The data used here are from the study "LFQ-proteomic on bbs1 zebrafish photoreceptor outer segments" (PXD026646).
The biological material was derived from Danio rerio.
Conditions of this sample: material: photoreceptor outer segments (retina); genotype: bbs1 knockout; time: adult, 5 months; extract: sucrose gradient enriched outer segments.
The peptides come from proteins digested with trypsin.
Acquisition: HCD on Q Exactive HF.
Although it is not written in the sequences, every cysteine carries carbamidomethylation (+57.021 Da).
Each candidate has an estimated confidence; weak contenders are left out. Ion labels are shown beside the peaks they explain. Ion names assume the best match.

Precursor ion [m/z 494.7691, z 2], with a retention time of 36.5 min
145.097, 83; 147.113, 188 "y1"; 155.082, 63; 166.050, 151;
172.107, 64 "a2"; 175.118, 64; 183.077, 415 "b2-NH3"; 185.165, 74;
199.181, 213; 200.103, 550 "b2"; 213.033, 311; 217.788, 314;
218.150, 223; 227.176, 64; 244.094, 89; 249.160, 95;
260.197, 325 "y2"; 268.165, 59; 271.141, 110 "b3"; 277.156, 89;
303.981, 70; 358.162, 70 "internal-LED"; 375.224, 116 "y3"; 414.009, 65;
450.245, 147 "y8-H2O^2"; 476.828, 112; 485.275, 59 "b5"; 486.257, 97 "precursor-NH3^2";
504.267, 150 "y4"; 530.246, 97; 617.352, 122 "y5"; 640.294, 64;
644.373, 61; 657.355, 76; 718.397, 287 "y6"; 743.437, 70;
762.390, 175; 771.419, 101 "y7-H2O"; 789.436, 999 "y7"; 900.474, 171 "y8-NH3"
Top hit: AQATLEDLK, very high, 99%
PTMs: none
Theoretical neutral mass: 987.5237 Da
Error: -0.0 ppm
Backbone bonds with an ion: 7 of 8
Protein match: Complexin-3b (cplx3b, D2K290)
Residues: 139-147
Taxon: Danio rerio
Observed mass: 987.524 Da
Stretches of unproven order: A1-Q2